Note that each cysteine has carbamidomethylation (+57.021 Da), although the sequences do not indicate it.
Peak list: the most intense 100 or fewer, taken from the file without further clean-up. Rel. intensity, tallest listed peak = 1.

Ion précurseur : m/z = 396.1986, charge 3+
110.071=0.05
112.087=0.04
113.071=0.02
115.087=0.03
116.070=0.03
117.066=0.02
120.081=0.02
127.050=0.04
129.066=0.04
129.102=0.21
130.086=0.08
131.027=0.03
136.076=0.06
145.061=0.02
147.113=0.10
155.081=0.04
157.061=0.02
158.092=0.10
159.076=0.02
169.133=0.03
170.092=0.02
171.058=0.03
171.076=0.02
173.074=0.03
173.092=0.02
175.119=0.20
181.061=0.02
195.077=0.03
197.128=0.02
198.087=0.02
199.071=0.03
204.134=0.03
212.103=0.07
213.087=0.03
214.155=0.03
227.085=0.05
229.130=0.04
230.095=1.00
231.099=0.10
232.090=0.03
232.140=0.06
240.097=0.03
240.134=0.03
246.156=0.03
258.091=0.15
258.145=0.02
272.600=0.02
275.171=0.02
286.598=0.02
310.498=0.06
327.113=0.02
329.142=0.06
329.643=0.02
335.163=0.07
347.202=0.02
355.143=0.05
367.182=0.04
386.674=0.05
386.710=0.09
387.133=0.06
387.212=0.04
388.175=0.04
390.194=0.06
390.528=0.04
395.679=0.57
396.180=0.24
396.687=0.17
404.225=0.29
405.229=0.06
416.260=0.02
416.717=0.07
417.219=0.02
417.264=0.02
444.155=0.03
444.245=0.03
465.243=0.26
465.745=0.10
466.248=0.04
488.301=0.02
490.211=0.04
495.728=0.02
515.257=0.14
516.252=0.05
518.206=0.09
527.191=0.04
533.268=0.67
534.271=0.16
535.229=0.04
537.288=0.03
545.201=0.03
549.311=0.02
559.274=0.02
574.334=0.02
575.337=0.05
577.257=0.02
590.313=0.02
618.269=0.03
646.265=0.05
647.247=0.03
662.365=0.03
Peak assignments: 112.087 is immonium R-NH3 | 158.092 is y(1)-NH3+ | 175.119 is y(1)+ | 232.140 is y(2)+ | 240.097 is b(2)-H2O+ | 310.498 is y(8)+++ | 367.182 is y(6)++ | 390.194 is precursor-H2O+++ | 390.528 is precursor-H2O+++ 13C | 416.717 is y(7)++ | 417.219 is y(7)++ 13C | 465.243 is y(8)++ | 465.745 is y(8)++ 13C | 466.248 is y(8)++ 13C2 | 577.257 is y(5)+
Proposed peptide: QEPVRSEEGR
How sure: 0.90
Monoisotopic mass: 1185.5738 Da; Error: +0.1 ppm; Intensity explained: 15%; Backbone bonds with an ion: 6 of 9; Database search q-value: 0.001; From protein: Rho-related GTP-binding protein RhoC (RHOC, Q1RMJ6); Organism: Bos taurus

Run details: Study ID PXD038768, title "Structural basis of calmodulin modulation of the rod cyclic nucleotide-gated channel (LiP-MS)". Derived from Bos taurus. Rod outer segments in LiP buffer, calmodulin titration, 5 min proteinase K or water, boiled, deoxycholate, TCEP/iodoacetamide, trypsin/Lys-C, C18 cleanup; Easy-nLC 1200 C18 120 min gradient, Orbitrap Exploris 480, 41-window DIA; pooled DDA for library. Conditions of this sample: material: rod outer segment membranes. The protein sample was treated with trypsin for digestion. Mass spectrometer Orbitrap Exploris 480, fragmentation HCD.